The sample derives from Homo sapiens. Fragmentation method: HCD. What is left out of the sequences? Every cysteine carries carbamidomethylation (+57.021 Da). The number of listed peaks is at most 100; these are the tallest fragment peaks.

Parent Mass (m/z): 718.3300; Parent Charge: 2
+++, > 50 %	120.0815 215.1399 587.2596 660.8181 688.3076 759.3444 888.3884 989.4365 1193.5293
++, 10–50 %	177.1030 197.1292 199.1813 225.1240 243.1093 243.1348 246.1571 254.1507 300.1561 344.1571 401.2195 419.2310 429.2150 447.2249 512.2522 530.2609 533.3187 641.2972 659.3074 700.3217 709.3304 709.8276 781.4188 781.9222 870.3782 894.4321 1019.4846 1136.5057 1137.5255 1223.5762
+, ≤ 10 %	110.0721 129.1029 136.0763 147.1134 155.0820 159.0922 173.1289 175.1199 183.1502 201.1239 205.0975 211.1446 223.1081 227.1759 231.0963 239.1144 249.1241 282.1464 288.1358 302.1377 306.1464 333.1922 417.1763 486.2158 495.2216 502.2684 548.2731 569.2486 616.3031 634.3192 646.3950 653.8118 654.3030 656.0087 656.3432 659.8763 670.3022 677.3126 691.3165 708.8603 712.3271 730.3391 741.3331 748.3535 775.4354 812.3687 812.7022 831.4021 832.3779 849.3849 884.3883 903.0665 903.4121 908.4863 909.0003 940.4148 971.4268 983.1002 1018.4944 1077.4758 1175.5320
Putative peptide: ELGFTEATGWTHS (prob. 0.99)
Modifications: none
Mass error: +2.7 ppm
Share of listed intensity explained: 62%
Backbone bonds with an ion: 10 of 12
Order not fixed by the main ion series: G9-W10, H12-S13
Fragment annotation:
110.0721  imm(H)
120.0815  imm(F)
159.0922  imm(W)
177.1030  int(GF-CO)
205.0975  int(GF)
215.1399  a2
225.1240  b2-H2O
231.0963  int(TE)
239.1144  int(TH)
243.1093  y2
243.1348  b2
249.1241  int(FT)
282.1464  b3-H2O
288.1358  int(WT)
300.1561  b3
302.1377  int(TEA)
306.1464  int(GFT)
344.1571  y3
419.2310  a4
429.2150  b4-H2O
447.2249  b4
486.2158  y9-H2O^2
495.2216  y9^2
530.2609  b5-H2O
548.2731  b5
569.2486  y5-H2O
587.2596  y5
653.8118  y12^2
659.3074  b6-H2O
670.3022  y6-H2O
677.3126  b6
688.3076  y6
709.3304  parent-H2O^2
709.8276  parent-H2O^2+i
730.3391  b7-H2O
741.3331  y7-H2O
748.3535  b7
759.3444  y7
870.3782  y8-H2O
888.3884  y8
971.4268  y9-H2O
989.4365  y9
1136.5057  y10
1175.5320  b11-H2O